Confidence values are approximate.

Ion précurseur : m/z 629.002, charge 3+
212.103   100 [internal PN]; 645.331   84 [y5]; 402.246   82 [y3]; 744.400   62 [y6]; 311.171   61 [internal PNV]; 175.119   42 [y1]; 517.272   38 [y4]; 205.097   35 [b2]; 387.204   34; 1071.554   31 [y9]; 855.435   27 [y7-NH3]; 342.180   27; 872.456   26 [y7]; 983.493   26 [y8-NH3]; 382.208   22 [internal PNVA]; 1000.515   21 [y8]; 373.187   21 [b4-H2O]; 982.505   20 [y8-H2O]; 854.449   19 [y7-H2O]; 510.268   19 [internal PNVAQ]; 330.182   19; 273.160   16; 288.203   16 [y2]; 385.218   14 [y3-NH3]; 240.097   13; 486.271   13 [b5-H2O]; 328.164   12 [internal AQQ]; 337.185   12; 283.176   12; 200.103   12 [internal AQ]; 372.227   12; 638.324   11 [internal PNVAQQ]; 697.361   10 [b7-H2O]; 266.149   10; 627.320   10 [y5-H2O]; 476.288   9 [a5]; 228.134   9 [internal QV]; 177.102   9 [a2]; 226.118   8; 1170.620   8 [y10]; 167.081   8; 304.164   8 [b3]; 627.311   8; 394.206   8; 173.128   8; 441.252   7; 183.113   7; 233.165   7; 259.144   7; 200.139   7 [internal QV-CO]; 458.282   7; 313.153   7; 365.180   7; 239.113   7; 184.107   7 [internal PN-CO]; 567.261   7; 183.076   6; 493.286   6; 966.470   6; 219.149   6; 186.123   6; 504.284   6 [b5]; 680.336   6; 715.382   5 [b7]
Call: FGVSIPNVAQQVQDNIR
Posterior probability: 0.99
Could also be: none in contention
Intensity explained: 75% | Backbone bonds with an ion: 13 of 16 | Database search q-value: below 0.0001 | Protein match: Asp23 family protein (BG04_1377, A0A0B6AAN8) | Location: 83-99 | Organism: Priestia megaterium | Measured neutral mass: 1883.984 Da

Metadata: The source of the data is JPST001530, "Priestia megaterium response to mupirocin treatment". The sample was obtained from Priestia megaterium NBRC 15308 = ATCC 14581. Experimental condition: strain: NBRC 15308 (ATCC 14581). The proteins underwent trypsin digestion. The mass spectrometer used for acquisition was Q Exactive.